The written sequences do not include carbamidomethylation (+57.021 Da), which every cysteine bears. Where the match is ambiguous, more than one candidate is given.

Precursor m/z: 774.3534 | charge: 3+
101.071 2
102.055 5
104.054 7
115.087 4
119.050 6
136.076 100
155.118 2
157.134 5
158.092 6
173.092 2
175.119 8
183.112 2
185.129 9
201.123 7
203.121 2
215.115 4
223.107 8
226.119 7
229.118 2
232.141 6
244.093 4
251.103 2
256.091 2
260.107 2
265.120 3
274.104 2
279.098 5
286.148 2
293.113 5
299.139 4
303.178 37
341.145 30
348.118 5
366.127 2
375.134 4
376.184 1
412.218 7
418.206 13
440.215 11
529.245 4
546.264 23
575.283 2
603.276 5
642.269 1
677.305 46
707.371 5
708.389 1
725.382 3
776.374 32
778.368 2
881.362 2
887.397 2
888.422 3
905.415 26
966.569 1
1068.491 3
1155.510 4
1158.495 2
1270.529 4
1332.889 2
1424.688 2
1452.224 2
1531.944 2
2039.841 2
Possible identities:
1. LATPQDVYYDSYEVMQDAGR | 99%
Formula: C101H149N25O36S; Calculated monoisotopic mass: 2320.0318 Da; Error: +2.8 ppm; Residues whose order the peaks leave open: L1-A2, T3-V7, S11-Y12
Ion assignments: 136.076: imm. Y, 677.305: y6, 303.178: y3, 776.374: y7, 341.145: int PQD, 905.415: y8, 546.264: y5, 418.206: y4, 440.215: int PQDV, 185.129: b2, 223.107: int SY-CO, 175.119: y1, 201.123: int EV-CO, 104.054: imm. M, 226.119: int PQ, 232.141: y2, 158.092: y1-NH3, 293.113: int YE, 102.055: imm. E, 348.118: int YDS-H2O, 603.276: int PQDVY, 157.134: a2, 707.371: b7-H2O, 279.098: int YD, 1270.529: y11, 1155.510: y10, 215.115: y2-NH3, 375.134: int MQD, 244.093: int QD, 725.382: b7, 265.120: y5-NH3++, 251.103: int SY, 101.071: imm. Q, 887.397: y8-H2O, 286.148: y3-NH3, 173.092: int AT, 366.127: int YDS, 229.118: int EV, 260.107: int MQ

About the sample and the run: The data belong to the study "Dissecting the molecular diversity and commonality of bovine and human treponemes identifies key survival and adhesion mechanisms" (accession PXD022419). Recorded for this sample: material: cell pellet. The enzyme used for digestion was trypsin. Spectrometer: Q Exactive.